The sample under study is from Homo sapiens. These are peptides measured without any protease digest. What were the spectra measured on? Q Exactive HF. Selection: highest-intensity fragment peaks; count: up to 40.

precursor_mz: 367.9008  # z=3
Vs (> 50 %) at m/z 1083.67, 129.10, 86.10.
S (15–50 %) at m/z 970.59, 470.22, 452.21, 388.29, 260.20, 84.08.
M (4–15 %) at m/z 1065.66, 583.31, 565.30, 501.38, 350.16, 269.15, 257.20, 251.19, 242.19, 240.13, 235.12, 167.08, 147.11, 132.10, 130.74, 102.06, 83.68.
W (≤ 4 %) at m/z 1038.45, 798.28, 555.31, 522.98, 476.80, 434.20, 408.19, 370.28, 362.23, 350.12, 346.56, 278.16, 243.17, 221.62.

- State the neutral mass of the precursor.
  In daltons, 1100.681, from (m/z − 1.00728) × 3.

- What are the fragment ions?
  132.10 -> y1, 260.20 -> y2, 388.29 -> y3, 501.38 -> y4, 251.19 -> y4^2, 970.59 -> b8, 242.19 -> y2-18, 243.17 -> y2-17, 370.28 -> y3-18, 470.22 -> b4-18, 583.31 -> b5-18, 476.80 -> b8-18^2, 102.06 -> a1, 257.20 -> internal-KK, 84.08 -> immonium K-17, 86.10 -> immonium L/I

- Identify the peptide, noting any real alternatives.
  1. EEKTIIKKL (0.99)

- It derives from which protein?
  RILP-like protein 2 (RILPL2, Q969X0), residues 194 to 202.

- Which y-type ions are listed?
  y1, y2, y3 and y4.

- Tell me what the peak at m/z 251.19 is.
  The peak at m/z 251.19 is the ion y4^2, which here means the last 4 residues (IKKL), charge 2+.

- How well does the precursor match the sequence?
  By calculation the m/z is 367.9008, which means an error of +0.1 ppm.